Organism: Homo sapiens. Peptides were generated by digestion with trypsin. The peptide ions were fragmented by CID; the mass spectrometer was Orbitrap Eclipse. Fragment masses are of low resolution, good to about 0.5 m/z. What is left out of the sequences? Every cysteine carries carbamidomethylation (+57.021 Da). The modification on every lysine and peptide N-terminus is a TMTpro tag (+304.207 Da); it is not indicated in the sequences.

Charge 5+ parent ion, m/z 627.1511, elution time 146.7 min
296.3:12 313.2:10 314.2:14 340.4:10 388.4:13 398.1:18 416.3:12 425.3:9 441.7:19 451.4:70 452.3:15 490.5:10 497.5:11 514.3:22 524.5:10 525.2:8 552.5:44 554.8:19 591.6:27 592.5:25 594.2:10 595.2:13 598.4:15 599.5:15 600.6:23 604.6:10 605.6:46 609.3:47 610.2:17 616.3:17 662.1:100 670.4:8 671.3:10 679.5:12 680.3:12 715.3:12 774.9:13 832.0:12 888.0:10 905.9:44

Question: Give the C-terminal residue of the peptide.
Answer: K (lysine).

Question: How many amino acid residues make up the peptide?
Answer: Length: 21 residues.

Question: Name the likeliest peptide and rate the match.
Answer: GQTEGKIPELLASGMVDNMTK - 0.99

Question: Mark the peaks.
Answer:
- 451.4: y1
- 452.3: y1 isotope
- 490.5: b2
- 552.5: y2
- 600.6: y8^2+
- 605.6: b6^2+
- 662.1: b7^2+
- 679.5: y10^2+
- 832.0: b10^2+
- 888.0: b11^2+
- 905.9: y14^2+

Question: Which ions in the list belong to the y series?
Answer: y1, y2, y8, y10 and y14.

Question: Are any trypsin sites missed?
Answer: Cleavage was missed after K6, for a total of 1.

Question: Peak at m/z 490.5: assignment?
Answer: The ion at m/z 490.5 is b2, corresponding to the first 2 residues (GQ), charge 1+.

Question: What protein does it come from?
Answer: Leukocyte elastase inhibitor (SERPINB1, P30740), residues 138 to 158.